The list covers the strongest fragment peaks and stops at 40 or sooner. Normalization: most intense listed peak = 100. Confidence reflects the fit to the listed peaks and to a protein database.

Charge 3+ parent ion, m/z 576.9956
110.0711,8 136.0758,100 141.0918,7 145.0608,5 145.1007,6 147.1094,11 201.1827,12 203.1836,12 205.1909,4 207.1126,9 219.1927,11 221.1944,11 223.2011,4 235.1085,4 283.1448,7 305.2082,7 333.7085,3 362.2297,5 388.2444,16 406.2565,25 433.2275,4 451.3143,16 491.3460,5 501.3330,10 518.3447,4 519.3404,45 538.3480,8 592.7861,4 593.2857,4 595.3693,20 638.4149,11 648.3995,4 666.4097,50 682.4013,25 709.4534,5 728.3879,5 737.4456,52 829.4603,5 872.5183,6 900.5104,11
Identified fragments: 451.31 (y1); 538.35 (y2); 595.37 (y3); 682.40 (y4); 829.46 (y5); 406.26 (b1); 519.34 (b2); 666.41 (b3); 737.45 (b4); 900.51 (b5); 501.33 (b2-18); 648.40 (b3-18); 491.35 (a2); 638.41 (a3); 709.45 (a4); 872.52 (a5); 145.06 (internal SG); 207.11 (internal AY-28); 235.11 (internal AY); 136.08 (Y immonium); 305.21 (intact tag)
Ranking: {"(+304.21)-TIFAYFSGSK(+304.21)": 0.99}
Mods: an iTRAQ 8-plex tag on the N-terminus and an iTRAQ 8-plex tag on K10; Formula: C68[13C]14H125N17[15N]2O21; Matched intensity: 75%; Backbone bonds with an ion: 9 of 9; Protein match: Thioredoxin domain-containing protein 17 (TXNDC17, A0A452E8Q5); Protein positions: 26-35; Organism: Capra hircus; Observed mass: 1727.965 Da; Order not shown by the fragments: none

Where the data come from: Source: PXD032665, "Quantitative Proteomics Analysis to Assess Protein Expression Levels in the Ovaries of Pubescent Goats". Sample from Capra hircus. Sample conditions: strain: Anhui white goat; material: ovary; itraq mix: prepubertal and pubertal ovaries. Enzyme used for proteolysis: trypsin. Acquired on Q Exactive HF.